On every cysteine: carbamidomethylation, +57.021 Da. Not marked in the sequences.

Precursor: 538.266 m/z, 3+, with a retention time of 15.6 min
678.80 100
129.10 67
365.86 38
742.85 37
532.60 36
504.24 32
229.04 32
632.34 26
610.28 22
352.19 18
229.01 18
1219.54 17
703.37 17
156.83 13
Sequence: KKHEEEEAKAERE (confidence 0.99)
Modifications: none | Calculated monoisotopic mass: 1611.7853 Da | Explained intensity: 79% | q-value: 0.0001 | Source protein: Proteasome subunit alpha type-4 (PSMA4, P25789) | Protein's organism: Homo sapiens | Measured neutral mass: 1611.776 Da | Residues whose order the peaks leave open: A10-E13
Fragment annotation: 129.10: b2 2+, 352.19: y6 2+, 504.24: y4, 532.60: parent-NH3 3+, 610.28: y10 2+, 632.34: y5, 678.80: y11 2+, 703.37: y6, 742.85: y12 2+, 1219.54: y10

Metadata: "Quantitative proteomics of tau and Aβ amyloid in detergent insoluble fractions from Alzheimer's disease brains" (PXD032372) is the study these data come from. Source species: Homo sapiens. Sample details: material: frontal cortex; clinical group: Alzheimer's disease. For digestion, Lys-N was used. The mass spectrometer used was Orbitrap Eclipse, with HCD as the fragmentation method.